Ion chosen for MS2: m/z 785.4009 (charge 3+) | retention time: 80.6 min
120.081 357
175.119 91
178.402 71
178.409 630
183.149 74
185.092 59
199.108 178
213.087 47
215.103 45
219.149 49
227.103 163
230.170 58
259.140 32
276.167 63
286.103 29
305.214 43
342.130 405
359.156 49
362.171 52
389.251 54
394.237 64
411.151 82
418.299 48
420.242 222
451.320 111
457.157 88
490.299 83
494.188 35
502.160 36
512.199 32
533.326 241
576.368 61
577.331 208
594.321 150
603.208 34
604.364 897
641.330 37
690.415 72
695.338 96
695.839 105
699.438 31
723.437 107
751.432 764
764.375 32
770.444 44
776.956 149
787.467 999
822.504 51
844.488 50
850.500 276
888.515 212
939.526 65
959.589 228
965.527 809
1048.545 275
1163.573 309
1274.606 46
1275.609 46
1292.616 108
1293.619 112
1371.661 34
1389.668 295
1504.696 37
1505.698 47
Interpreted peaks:
175.119 → y1
276.167 → y2
389.251 → y3
490.299 → y4
577.331 → y5
690.415 → y6
787.467 → y7
394.237 → y7 2+
888.515 → y8
1048.545 → y9
1163.573 → y10
1292.616 → y11
1389.668 → y12
695.338 → y12 2+
1504.696 → y13
420.242 → b1
533.326 → b2
604.364 → b3
751.432 → b4
850.500 → b5
965.527 → b6
259.140 → y2-NH3
770.444 → y7-NH3
1274.606 → y11-H2O
1371.661 → y12-H2O
576.368 → a3
723.437 → a4
822.504 → a5
185.092 → DP-CO internal
199.108 → TP internal
213.087 → DP internal
215.103 → VD internal
227.103 → PE internal
342.130 → DPE internal
362.171 → FVD internal
457.157 → DPED internal
502.160 → PEDC[Carbamidomethyl] internal
603.208 → PEDC[Carbamidomethyl]T internal
120.081 → imm F
305.214 → whole tag
695.839 → y12 2+ isotope
1275.609 → y11-H2O isotope
1293.619 → y11 isotope
1505.698 → y13 isotope
Best hit: [TMTpro]-DLAFVDPEDC[Carbamidomethyl]TPLSTITR
How sure: almost certain, 99%
Modifications: a TMTpro tag on the N-terminus and carbamidomethylation on C10 | Formula: C96[13C]7H165N23[15N]2O35S | Monoisotopic mass: 2353.1796 Da | Intensity explained: 81% | Bonds covered: 17 of 17 | Protein match: Metal transporter CNNM3 (CNNM3, Q8NE01) | Residues: 367-384 | Organism: Homo sapiens | Precursor neutral mass: 2353.181 Da | Order taken from the database: none

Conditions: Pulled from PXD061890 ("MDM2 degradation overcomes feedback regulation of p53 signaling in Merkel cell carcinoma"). Sample from Homo sapiens. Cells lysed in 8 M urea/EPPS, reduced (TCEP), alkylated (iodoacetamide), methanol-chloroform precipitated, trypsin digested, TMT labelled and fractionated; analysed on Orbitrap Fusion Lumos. Digestion was done with trypsin. MS/MS on Orbitrap Fusion Lumos, fragmentation by HCD.